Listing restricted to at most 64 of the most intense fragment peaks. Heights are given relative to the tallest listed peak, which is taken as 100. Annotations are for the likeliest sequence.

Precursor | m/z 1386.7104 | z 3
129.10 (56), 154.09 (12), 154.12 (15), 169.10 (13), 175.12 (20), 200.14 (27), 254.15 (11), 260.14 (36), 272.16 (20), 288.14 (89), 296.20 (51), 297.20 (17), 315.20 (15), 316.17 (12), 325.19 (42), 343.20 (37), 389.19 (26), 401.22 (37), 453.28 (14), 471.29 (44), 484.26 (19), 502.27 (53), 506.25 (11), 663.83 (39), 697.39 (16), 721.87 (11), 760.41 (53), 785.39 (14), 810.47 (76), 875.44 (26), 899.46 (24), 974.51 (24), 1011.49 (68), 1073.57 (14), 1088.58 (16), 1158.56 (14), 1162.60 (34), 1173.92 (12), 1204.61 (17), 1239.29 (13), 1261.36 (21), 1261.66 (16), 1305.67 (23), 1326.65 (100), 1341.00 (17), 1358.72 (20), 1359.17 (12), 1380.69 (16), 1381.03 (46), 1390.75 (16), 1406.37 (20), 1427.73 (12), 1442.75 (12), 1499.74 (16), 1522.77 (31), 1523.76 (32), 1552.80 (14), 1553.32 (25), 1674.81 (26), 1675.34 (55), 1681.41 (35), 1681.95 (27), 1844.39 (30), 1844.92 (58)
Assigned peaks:
175.12 → y1
254.15 → b3-H2O
272.16 → b3
315.20 → a4
325.19 → b4-H2O
343.20 → b4
453.28 → b5-H2O
471.29 → b5
697.39 → b7
721.87 → y13++
760.41 → y7
810.47 → b8
875.44 → y8
899.46 → y17++
974.51 → y9
1073.57 → y10
1162.60 → y22++
1204.61 → y11
1305.67 → y12
1380.69 → prec-H2O+++
1381.03 → prec-NH3+++
1499.74 → y14
1674.81 → y31++
1844.39 → y34++
Proposed sequence: LGTAKPELPFSTTVNYDGLLQDVQAGHTMVVDNGGILMR - 0.90
Elemental formula: C182H293N49O58S2
Calculated monoisotopic mass: 4157.0926 Da
Precursor error: +4.0 ppm
Backbone bonds with an ion: 16 of 38
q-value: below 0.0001
Source protein: Pyruvate kinase (Amuc_0431, B2UNF7)
Species: Akkermansia muciniphila

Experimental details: The origin of the sample is Akkermansia muciniphila ATCC BAA-835. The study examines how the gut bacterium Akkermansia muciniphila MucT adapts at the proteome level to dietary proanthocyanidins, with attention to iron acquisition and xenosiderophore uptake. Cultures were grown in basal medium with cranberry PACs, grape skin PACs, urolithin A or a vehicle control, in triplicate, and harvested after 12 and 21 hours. Recorded for this sample: strain: MucT (ATCC BAA-835); material: cells; medium: basal medium; treatment: vehicle control; time: 21 h. Peptides were produced with trypsin as the protease. Data were collected with HCD fragmentation on Orbitrap Exploris 480.